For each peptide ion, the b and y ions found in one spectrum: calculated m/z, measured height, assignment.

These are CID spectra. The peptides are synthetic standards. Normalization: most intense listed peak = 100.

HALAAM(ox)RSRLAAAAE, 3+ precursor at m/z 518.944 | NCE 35
148.0604 2 y_1
197.1159 1 b_4^2
209.1033 33 b_2
219.0975 4 y_2
232.6344 1 b_5^2
290.1347 1 y_3
306.1521 1 b_6^2
322.1874 4 b_3
351.2007 1 y_7^2
361.1718 1 y_4
384.2027 2 b_7^2
393.2245 2 b_4
432.2089 1 y_5
464.2616 4 b_5
472.7672 2 y_9^2
505.7693 3 b_9^2
545.2930 1 y_6
546.2849 1 y_10^2
562.3113 1 b_10^2
581.8035 5 y_11^2
597.8298 2 b_11^2
611.2970 1 b_6
617.3221 30 y_12^2
633.3484 8 b_12^2
668.8669 17 b_13^2
673.8641 100 y_13^2
701.3940 3 y_7
704.3855 65 b_14^2
709.3826 74 y_14^2
767.3981 1 b_7
788.4261 3 y_8
854.4301 1 b_8
944.5272 1 y_9
1010.5312 1 b_9
1233.6368 1 y_12

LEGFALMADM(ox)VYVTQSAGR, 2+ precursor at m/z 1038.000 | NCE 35
300.1554 1 b_3
303.1775 3 y_3
390.2096 15 y_4
447.2238 3 b_4
518.2609 22 b_5
518.2681 22 y_5
564.2793 1 y_10^2
619.3158 100 y_6
631.3450 15 b_6
657.3113 1 y_12^2
718.3842 54 y_7
722.8316 5 y_13^2
762.3855 15 b_7
779.3736 5 y_14^2
833.4226 13 b_8
881.4476 77 y_8
888.4264 4 y_16^2
948.4495 15 b_9
980.5160 24 y_9
981.4584 10 y_18^2
1095.4850 9 b_10
1127.5514 19 y_10
1194.5533 28 b_11
1242.5784 63 y_11
1313.6155 80 y_12
1357.6167 21 b_12
1444.6559 66 y_13
1456.6851 45 b_13
1557.7328 33 b_14
1557.7400 33 y_14
1628.7771 10 y_15
1685.7914 9 b_15
1772.8234 5 b_16
1775.8455 1 y_16
1832.8669 3 y_17
1843.8605 4 b_17

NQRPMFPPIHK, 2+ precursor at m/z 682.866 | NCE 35
243.1088 8 b_2
284.1717 11 y_2
296.1843 1 y_5^2
314.1552 1 b_5^2
387.6894 2 b_6^2
397.2558 2 y_3
399.2099 14 b_3
435.2387 1 y_7^2
436.2158 8 b_7^2
484.7422 8 b_8^2
494.3085 5 y_4
496.2627 5 b_4
541.2842 11 b_9^2
561.8157 5 y_9^2
591.3613 51 y_5
609.8137 79 b_10^2
625.8450 10 y_10^2
627.3032 15 b_5
738.4297 4 y_6
774.3716 76 b_6
869.4702 25 y_7
871.4243 9 b_7
966.5229 19 y_8
968.4771 3 b_8
1081.5612 100 b_9
1122.6240 4 y_9
1218.6201 13 b_10
1250.6826 1 y_10

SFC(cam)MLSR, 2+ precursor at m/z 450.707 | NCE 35
175.1190 5 y_1
235.1077 27 b_2
262.1510 24 y_2
333.6567 30 y_5^2
375.2350 13 y_3
395.1384 13 b_3
407.1909 7 y_6^2
506.2755 29 y_4
526.1788 4 b_4
639.2629 11 b_5
666.3062 100 y_5
726.2949 3 b_6
813.3746 1 y_6

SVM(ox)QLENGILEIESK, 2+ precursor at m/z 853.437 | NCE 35
234.1448 1 y_2
334.1431 5 b_3
363.1874 26 y_3
416.2448 1 y_7^2
462.2017 6 b_4
476.2715 39 y_4
566.2982 2 y_10^2
575.2858 24 b_5
605.3141 35 y_5
704.3284 13 b_6
718.3981 52 y_6
760.3873 100 y_13^2
818.3713 15 b_7
831.4822 38 y_7
875.3928 5 b_8
888.5037 29 y_8
988.4768 20 b_9
1002.5466 39 y_9
1101.5609 15 b_10
1131.5892 68 y_10
1230.6035 26 b_11
1244.6732 20 y_11
1343.6875 29 b_12
1372.7318 15 y_12
1472.7301 12 b_13
1519.7672 1 y_13
1559.7622 4 b_14

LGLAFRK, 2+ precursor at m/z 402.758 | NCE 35
147.1128 4 y_1
171.1128 11 b_2
261.1634 3 y_4^2
284.1969 14 b_3
303.2139 5 y_2
317.7054 86 y_5^2
329.7054 2 b_6^2
346.2161 100 y_6^2
355.2340 6 b_4
450.2823 46 y_3
502.3024 1 b_5
521.3195 90 y_4
634.4035 27 y_5
658.4035 15 b_6
691.4250 32 y_6

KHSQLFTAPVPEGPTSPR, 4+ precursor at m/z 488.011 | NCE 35
175.1190 2 y_1
180.1055 1 y_3^2
241.1295 1 b_4^2
266.1612 1 b_2
272.1717 2 y_2
279.1557 14 y_5^2
297.6715 1 b_5^2
307.6665 12 y_6^2
337.5188 2 b_9^3
353.1932 1 b_3
359.2037 5 y_3
370.5416 1 b_10^3
371.2057 3 b_6^2
372.1878 1 y_7^2
402.8925 7 b_11^3
420.7141 59 y_8^2
421.7296 4 b_7^2
445.9067 11 b_12^3
457.2481 10 b_8^2
460.2514 6 y_4
464.9138 25 b_13^3
470.2484 17 y_9^2
497.2648 1 b_14^3
505.7745 6 b_9^2
518.7747 2 y_10^2
530.9473 2 b_15^3
554.2933 1 y_11^2
555.3087 100 b_10^2
557.3042 21 y_5
594.3358 1 b_5
603.8351 3 b_11^2
604.8171 1 y_12^2
607.6478 1 y_17^3
614.3256 9 y_6
668.3564 25 b_12^2
678.3513 1 y_13^2
696.8671 21 b_13^2
741.4042 1 b_6
743.3682 3 y_7
745.3936 3 b_14^2
840.4210 3 y_8
842.4387 1 y_16^2
842.4519 1 b_7
913.4890 1 b_8
1109.6102 1 b_10

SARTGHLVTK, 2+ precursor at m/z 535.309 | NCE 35
159.0764 1 b_2
237.1270 1 b_5^2
248.1605 33 y_2
299.1896 1 y_5^2
305.6564 9 b_6^2
315.1775 4 b_3
347.2289 15 y_3
362.1985 45 b_7^2
378.2242 1 y_7^2
411.7327 40 b_8^2
416.2252 6 b_4
456.2747 5 y_8^2
460.3130 12 y_4
462.2565 28 b_9^2
473.2467 7 b_5
597.3719 5 y_5
610.3056 25 b_6
654.3933 5 y_6
723.3896 31 b_7
755.4410 6 y_7
822.4581 100 b_8
911.5421 1 y_8
923.5057 19 b_9
982.5792 1 y_9

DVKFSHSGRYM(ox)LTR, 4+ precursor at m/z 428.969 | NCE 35
172.1024 1 b_3^2
175.1190 3 y_1
195.1290 1 y_3^2
215.1026 6 b_2
267.8012 1 b_7^3
268.6467 1 y_4^2
276.1666 2 y_2
289.1526 1 b_5^2
333.8395 1 y_8^3
350.1783 2 y_5^2
357.6821 8 b_6^2
389.2507 3 y_3
393.1965 3 b_10^3
408.5365 41 y_10^3
442.2083 1 b_11^3
456.7396 8 y_7^2
457.5593 57 y_11^3
490.2660 4 b_4
500.2556 100 y_8^2
500.2576 100 y_12^3
507.7594 2 b_9^2
513.5855 2 b_13^3
533.2805 7 y_13^3
536.2861 7 y_4
568.7851 5 y_9^2
577.2980 3 b_5
589.2911 1 b_10^2
612.3011 5 y_10^2
662.8088 1 b_11^2
685.8353 14 y_11^2
699.3494 1 y_5
714.3569 1 b_6
719.3508 1 b_12^2
749.8828 1 y_12^2
769.8746 1 b_13^2
799.4170 1 y_13^2
801.3890 1 b_7
858.4105 1 b_8
912.4720 1 y_7
999.5040 1 y_8